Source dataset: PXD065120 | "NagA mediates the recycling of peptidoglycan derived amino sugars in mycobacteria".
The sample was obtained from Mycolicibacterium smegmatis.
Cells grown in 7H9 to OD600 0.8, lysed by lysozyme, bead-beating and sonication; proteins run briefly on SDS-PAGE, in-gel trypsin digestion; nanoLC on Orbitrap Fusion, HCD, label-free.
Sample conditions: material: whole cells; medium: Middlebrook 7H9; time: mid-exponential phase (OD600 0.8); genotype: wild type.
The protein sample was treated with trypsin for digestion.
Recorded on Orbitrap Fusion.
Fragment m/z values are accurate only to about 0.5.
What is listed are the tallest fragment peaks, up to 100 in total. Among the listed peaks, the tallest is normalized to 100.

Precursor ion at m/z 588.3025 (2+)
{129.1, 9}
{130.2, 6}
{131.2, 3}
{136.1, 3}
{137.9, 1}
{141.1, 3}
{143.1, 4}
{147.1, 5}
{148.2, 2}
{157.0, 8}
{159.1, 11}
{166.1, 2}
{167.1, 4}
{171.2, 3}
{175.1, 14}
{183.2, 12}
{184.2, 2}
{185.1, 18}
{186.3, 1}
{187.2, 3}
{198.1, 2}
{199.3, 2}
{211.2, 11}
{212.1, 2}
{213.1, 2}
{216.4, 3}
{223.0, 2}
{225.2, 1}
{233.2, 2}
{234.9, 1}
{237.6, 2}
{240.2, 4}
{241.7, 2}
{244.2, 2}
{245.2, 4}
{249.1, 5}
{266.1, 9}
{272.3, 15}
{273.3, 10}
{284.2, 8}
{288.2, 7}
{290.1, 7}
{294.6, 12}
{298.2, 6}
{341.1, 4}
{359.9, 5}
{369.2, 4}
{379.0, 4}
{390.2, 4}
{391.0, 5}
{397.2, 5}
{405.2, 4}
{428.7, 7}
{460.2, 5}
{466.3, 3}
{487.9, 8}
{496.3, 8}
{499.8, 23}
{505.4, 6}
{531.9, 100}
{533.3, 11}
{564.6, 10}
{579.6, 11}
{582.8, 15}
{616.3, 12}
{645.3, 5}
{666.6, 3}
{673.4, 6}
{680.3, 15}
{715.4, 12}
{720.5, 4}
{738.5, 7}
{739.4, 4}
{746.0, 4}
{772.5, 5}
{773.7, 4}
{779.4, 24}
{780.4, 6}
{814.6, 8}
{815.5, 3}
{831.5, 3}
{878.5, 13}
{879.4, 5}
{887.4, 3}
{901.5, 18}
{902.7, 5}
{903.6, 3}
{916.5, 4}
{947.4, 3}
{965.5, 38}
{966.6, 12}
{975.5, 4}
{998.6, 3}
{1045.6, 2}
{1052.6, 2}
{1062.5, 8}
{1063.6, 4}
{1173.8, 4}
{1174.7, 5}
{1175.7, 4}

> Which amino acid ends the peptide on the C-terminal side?
The residue is lysine (K).

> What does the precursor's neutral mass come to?
1174.590 Da, the result of (m/z minus 1.00728) times 2.

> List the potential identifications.
LPSVVM[Oxidation]EQEK 99%

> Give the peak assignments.
129.1 (y1-H2O+), 147.1 (y1+), 183.2 (a2+), 211.2 (b2+), 298.2 (b3+), 369.2 (a4+), 390.2 (y6++), 397.2 (b4+), 496.3 (b5+), 531.9 (y9++), 533.3 (y4+), 579.6 (parent-H2O++), 680.3 (y5+), 772.5 (b7+), 779.4 (y6+), 780.4 (y6+ 13C), 878.5 (y7+), 879.4 (y7+ 13C), 947.4 (y8-H2O+), 965.5 (y8+), 966.6 (y8+ 13C), 1062.5 (y9+), 1063.6 (y9+ 13C)

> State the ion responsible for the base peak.
m/z 531.9 = y9++; the last 9 residues (PSVVMEQEK), charge 2+.